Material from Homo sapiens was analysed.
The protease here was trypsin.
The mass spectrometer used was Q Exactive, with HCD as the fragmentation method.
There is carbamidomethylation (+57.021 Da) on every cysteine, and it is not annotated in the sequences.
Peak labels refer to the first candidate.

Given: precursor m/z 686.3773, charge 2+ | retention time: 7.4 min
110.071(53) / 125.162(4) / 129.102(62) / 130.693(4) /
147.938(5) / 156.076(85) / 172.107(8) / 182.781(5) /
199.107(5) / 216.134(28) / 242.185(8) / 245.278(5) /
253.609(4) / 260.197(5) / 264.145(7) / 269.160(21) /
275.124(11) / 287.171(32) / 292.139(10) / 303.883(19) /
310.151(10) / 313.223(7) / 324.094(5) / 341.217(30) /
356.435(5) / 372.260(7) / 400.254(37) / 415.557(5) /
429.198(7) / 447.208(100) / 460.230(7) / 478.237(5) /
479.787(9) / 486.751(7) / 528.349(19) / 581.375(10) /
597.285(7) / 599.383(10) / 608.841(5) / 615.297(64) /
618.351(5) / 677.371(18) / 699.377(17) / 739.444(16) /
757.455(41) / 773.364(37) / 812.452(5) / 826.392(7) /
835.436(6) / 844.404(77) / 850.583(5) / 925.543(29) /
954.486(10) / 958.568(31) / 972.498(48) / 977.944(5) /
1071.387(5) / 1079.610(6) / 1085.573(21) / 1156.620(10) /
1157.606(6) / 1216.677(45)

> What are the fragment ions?
110.071 (Imm-H), 156.076 (y1+), 199.107 (b2-NH3+), 216.134 (b2+), 242.185 (internal-LK), 269.160 (b3-H2O+), 275.124 (y2-H2O+), 287.171 (b3+), 292.139 (internal-PGH), 313.223 (internal-KAL), 372.260 (a4+), 400.254 (b4+), 429.198 (y4-H2O+), 447.208 (y4+), 460.230 (internal-PAPGH), 478.237 (y10-NH3++), 486.751 (y10++), 528.349 (b5+), 581.375 (b6-H2O+), 599.383 (b6+), 608.841 (b13++), 615.297 (y6+), 677.371 (p-H2O++), 739.444 (b8-H2O+), 757.455 (b8+), 773.364 (y8+), 826.392 (y9-H2O+), 844.404 (y9+), 925.543 (b10+), 954.486 (y10-H2O+), 972.498 (y10+), 1079.610 (b12+), 1085.573 (y11+), 1156.620 (y12+), 1216.677 (b13+)

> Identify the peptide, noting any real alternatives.
SKALKASAPAPGHH
P(correct): 0.99

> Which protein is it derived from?
ATP synthase F(0) complex subunit j, mitochondrial (ATP5MJ, P56378), residues 45 to 58.

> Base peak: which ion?
m/z 447.208 is labelled y4+, which refers to the last 4 residues (PGHH), charge 1+.

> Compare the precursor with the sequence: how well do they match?
The calculated m/z equals 686.3782; accordingly, the error equals -1.3 ppm.